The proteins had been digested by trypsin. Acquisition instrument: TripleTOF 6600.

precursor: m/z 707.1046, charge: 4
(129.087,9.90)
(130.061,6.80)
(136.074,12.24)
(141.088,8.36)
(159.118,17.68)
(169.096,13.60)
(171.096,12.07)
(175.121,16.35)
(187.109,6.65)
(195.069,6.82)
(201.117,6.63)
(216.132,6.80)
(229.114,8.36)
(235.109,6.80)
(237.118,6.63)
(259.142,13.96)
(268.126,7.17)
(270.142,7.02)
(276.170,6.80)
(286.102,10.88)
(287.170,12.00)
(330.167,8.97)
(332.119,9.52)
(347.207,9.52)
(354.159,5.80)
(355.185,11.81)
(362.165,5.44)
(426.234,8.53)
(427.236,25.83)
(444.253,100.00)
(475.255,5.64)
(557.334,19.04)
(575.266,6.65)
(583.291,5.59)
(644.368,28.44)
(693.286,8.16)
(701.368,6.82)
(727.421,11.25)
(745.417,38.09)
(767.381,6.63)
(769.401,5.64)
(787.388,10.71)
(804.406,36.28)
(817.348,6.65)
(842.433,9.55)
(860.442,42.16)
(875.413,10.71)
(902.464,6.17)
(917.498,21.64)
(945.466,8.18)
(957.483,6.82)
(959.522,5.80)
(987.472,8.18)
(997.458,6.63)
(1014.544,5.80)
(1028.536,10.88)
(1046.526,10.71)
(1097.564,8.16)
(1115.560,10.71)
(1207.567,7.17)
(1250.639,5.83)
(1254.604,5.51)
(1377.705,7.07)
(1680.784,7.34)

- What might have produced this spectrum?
  EQFRKDLPTYTDDAVSVDTSIPATR (firm)

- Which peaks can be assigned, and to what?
  - y4, 444.25
- y8, 860.44
- y7, 745.42
- b6, 804.41
- y6, 644.37
- y4-NH3, 427.24
- b7, 917.50
- y5, 557.33
- y1, 175.12
- y2-NH3, 259.14
- immonium Y, 136.07
- y7-H2O, 727.42
- y10-H2O, 1028.54
- b6-NH3, 787.39
- y8-H2O, 842.43
- y3, 347.21
- b9-H2O, 1097.56
- b14, 1680.78
- y2, 276.17
- internal-VS, 187.11
- y9, 959.52
- b8, 1014.54
- internal-LPTY, 475.26

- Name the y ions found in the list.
  y1, y2, y3, y4, y5, y6, y7, y8 and y9.

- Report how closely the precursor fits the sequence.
  The m/z calculates to 707.1043, so the error is +0.5 ppm.